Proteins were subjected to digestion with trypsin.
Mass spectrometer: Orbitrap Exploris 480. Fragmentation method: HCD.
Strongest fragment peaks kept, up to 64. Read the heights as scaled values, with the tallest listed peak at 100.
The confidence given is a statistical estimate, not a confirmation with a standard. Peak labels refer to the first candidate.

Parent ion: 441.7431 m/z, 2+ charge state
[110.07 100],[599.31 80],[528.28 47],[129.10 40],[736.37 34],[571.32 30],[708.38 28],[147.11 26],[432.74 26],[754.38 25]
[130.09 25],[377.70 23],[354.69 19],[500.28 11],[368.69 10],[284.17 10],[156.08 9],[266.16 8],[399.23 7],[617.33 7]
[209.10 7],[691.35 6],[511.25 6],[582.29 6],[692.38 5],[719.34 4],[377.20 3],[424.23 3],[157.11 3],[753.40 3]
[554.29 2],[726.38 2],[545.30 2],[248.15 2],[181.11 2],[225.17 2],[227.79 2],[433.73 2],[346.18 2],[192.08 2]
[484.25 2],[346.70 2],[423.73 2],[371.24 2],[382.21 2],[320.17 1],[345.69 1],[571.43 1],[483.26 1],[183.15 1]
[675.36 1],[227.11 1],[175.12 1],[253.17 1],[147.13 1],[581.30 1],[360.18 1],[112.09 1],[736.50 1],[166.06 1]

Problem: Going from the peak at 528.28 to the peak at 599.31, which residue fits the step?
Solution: Peak-to-peak difference 71.03; matches alanine (A), residue mass 71.04.

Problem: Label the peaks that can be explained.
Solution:
147.11	y1 +K
284.17	y2 +H
484.25	y4 +EA
726.38	y6 +LE
399.23	b3 +RLE
528.28	b4 +E
599.31	b5 +A
736.37	b6 +H
368.69	b6++
129.10	y1-H2O
130.09	y1-NH3
266.16	y2-H2O
253.17	b2-NH3
382.21	b3-NH3
511.25	b4-NH3
581.30	b5-H2O
582.29	b5-NH3
719.34	b6-NH3
360.18	b6-NH3++
371.24	a3
500.28	a4
571.32	a5
708.38	a6
432.74	precursor-H2O++
181.11	internal-AH-CO
209.10	internal-AH
110.07	imm. H
112.09	imm. R-NH3

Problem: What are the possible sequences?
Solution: RLEEAHK, 0.95

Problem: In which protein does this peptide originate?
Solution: Spectrin beta chain, non-erythrocytic 1 (Sptbn1, Q62261), residues 1587 to 1593.

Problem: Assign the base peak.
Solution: Assignment for m/z 110.07: imm. H, i.e. the immonium ion of histidine.

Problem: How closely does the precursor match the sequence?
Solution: Calculation gives m/z 441.7432, hence an error of -0.3 ppm.

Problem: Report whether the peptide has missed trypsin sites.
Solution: Total missed: 1 (after R1).